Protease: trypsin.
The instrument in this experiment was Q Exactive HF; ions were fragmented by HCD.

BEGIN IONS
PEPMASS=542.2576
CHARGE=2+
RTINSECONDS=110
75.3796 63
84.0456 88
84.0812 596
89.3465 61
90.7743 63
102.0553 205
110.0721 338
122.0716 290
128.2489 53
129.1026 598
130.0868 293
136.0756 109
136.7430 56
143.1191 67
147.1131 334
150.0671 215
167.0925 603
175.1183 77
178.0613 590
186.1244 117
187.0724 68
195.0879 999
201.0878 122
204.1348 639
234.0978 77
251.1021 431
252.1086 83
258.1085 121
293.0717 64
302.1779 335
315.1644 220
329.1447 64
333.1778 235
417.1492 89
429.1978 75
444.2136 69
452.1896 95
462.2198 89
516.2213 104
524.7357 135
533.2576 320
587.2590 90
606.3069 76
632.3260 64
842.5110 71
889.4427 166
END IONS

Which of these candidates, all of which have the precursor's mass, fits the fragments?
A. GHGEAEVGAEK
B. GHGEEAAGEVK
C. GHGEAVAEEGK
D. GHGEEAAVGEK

Candidate C.

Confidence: 0.99
Labelled peaks: [(84.0456, "imm E-H2O"), (84.0812, "imm K-NH3"), (102.0553, "imm E"), (110.0721, "imm H"), (129.1026, "y1-H2O"), (130.0868, "y1-NH3"), (147.1131, "y1"), (167.0925, "a2"), (186.1244, "y2-H2O"), (187.0724, "internal GE"), (195.0879, "b2"), (201.0878, "internal EA"), (204.1348, "y2"), (234.0978, "b3-H2O"), (252.1086, "b3"), (258.1085, "internal GEA"), (315.1644, "y3-H2O"), (333.1778, "y3"), (429.1978, "internal VAEE"), (444.2136, "y4-H2O"), (452.1896, "b5"), (462.2198, "y4"), (533.2576, "y5"), (632.3260, "y6")]